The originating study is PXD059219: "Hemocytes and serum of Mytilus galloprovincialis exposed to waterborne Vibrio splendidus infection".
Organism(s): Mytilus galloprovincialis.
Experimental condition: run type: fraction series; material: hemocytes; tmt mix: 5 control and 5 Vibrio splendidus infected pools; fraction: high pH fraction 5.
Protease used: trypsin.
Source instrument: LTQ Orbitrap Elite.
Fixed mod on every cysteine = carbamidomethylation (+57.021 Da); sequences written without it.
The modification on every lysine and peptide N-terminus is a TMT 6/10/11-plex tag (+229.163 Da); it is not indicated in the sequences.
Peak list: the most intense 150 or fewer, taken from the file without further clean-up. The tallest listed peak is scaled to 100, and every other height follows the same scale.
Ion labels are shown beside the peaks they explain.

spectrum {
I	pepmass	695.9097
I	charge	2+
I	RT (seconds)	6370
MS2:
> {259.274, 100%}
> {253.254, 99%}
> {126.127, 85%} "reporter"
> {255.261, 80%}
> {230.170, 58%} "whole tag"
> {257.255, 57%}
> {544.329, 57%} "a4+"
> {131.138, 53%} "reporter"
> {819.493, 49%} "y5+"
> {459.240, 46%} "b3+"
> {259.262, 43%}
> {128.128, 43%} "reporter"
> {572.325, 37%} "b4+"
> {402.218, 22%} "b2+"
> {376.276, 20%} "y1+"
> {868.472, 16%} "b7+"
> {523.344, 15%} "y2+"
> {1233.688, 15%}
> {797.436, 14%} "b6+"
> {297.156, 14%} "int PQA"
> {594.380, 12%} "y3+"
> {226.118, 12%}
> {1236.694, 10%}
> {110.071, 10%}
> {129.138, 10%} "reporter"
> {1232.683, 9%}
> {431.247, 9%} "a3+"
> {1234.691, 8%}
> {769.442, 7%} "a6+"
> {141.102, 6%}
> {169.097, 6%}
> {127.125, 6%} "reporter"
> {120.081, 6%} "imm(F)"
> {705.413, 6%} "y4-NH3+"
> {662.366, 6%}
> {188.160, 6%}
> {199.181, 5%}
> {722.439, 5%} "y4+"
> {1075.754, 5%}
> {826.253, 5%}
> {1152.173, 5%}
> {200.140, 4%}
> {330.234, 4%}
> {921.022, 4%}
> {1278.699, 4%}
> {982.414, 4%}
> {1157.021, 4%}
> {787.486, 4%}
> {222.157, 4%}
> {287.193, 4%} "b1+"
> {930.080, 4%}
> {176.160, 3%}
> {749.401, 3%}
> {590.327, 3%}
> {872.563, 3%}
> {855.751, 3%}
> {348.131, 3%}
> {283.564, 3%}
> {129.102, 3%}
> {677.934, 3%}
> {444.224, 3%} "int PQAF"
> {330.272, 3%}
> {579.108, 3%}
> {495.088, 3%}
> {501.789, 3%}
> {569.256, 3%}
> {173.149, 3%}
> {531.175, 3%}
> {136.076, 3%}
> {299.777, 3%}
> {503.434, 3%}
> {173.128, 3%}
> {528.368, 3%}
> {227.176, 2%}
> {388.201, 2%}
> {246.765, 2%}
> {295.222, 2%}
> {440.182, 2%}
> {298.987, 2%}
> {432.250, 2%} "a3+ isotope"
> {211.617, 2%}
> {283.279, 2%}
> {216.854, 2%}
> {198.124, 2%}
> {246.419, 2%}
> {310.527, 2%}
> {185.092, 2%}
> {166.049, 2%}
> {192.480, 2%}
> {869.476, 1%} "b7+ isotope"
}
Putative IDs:
1. GDGLPQAFK (confident, 99%)
Calculated monoisotopic mass: 1389.8022 Da; Explained intensity: 49%; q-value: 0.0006; From protein: Uncharacterized protein (MGAL_10B063965, A0A8B6E9W8); Species: Mytilus galloprovincialis; Precursor neutral mass: 1389.805 Da